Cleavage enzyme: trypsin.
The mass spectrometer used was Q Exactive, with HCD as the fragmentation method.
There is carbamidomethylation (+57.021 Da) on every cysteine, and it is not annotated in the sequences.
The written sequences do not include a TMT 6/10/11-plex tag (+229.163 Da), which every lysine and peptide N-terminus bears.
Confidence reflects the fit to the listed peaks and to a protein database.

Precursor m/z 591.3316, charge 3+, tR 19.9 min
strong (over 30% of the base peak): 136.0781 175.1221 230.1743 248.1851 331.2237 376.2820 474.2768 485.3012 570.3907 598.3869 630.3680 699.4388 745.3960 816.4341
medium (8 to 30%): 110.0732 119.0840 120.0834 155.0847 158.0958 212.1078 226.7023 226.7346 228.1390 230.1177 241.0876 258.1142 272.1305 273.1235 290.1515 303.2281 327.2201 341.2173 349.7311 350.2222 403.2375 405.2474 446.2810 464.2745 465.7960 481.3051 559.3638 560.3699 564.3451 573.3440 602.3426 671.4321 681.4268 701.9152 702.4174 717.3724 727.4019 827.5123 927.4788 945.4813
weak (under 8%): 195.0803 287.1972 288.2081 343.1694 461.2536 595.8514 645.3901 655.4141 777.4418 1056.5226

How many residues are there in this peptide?
15 amino acid residues.

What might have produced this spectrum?
TPGLTQEAN[Deamidated]GVAIDR (99%)

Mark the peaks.
mz,ion
155.08,PG internal
158.10,y1-17
175.12,y1
212.11,TQ-18 internal
228.14,GVA internal
230.12,TQ internal
230.17,intact tag
258.11,QE internal
272.13,N[Deamidated]GV internal
273.12,y2-17
290.15,y2
303.23,a1
331.22,b1
343.17,AN[Deamidated]GV internal
403.24,y3
474.28,y4
485.30,b3
570.39,a4
573.34,y5
598.39,b4
630.37,y6
671.43,a5
681.43,b5-18
699.44,b5
745.40,y7
816.43,y8
927.48,y9-18
945.48,y9
1056.52,y10-17

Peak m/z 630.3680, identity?
The signal at m/z 630.3680 corresponds to y6, namely the last 6 residues (GVAIDR), charge 1+.